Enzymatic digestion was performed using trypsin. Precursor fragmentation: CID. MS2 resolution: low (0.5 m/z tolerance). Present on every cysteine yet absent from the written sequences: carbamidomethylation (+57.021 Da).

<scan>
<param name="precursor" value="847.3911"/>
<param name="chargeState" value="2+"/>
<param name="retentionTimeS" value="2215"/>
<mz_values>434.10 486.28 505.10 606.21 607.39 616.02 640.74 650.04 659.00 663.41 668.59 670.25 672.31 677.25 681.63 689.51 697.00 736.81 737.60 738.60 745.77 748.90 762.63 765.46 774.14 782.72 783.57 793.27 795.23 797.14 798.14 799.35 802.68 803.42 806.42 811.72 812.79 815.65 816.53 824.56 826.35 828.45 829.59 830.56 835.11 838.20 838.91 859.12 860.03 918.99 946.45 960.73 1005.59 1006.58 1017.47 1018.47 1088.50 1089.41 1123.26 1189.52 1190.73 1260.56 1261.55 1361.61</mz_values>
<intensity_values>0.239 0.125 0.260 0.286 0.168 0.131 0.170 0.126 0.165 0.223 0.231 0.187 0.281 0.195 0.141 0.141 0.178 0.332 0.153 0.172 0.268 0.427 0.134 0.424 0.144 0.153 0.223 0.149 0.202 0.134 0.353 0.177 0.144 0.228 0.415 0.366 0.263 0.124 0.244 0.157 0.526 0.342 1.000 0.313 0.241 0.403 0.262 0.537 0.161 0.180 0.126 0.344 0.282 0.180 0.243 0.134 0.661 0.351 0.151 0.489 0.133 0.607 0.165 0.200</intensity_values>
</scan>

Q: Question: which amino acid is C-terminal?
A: Glutamine, written Q.

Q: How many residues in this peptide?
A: Peptide length = 16 residues.

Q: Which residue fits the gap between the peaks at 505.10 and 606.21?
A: The distance between the peaks is 101.11, which fits the residue mass of threonine (T), 101.05.

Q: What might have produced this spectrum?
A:
1. RIFGDQDNAATATEGQ (firm)

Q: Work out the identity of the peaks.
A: y4 at 434.10, y5 at 505.10, y6 at 606.21, y7 at 677.25, prec-H2O++ at 838.20, b8 at 946.45, b9 at 1017.47, b9 M+1 at 1018.47, b10 at 1088.50, b10 M+1 at 1089.41, b11 at 1189.52, b12 at 1260.56, b12 M+1 at 1261.55, b13 at 1361.61

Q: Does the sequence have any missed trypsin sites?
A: 1, on the C-terminal side of R1.

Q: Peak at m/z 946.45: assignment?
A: It is b8 at m/z 946.45: the first 8 residues (RIFGDQDN), charge 1+.

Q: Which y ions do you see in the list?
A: y4, y5, y6 and y7.

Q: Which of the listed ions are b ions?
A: b8, b9, b10, b11, b12 and b13.